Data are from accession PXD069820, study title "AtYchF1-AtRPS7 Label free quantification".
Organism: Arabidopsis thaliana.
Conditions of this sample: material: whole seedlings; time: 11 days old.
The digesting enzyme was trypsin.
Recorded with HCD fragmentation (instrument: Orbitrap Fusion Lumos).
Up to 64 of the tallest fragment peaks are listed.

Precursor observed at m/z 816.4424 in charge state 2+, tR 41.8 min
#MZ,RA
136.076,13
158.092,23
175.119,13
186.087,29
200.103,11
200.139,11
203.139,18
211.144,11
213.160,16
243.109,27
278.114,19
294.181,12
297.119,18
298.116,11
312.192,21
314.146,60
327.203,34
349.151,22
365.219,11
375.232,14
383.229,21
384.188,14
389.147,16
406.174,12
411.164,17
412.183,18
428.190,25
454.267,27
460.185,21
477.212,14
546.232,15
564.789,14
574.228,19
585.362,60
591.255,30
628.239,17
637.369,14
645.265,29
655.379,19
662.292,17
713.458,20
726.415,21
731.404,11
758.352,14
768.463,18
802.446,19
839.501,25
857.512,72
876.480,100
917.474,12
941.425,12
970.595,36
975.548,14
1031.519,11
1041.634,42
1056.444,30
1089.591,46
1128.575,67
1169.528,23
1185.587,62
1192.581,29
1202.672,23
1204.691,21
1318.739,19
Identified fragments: 203.14 [y2], 585.36 [y6], 713.46 [y7], 857.51 [y9], 970.60 [y10], 1041.63 [y11], 1204.69 [y12], 1318.74 [y13], 186.09 [b2], 314.15 [b3], 428.19 [b4], 591.26 [b5], 662.29 [b6], 839.50 [y9-H2O], 297.12 [b3-NH3], 411.16 [b4-NH3], 574.23 [b5-NH3], 645.27 [b6-NH3], 758.35 [b7-NH3], 158.09 [a2], 294.18 [int(PLT-H2O)], 312.19 [int(PLT)], 349.15 [int(NYA)], 383.23 [int(PLTA)], 406.17 [int(QNY)], 454.27 [int(PLTAA)], 477.21 [int(AQNY)], 136.08 [Imm-Y]
Interpretation: NAQNYAIGSKPLTAAL
Match probability: 0.99
Could also be: none
Calculated mass: 1630.8679 Da
Precursor error: +1.5 ppm
Matched intensity: 47%
Bond coverage: 9 of 15
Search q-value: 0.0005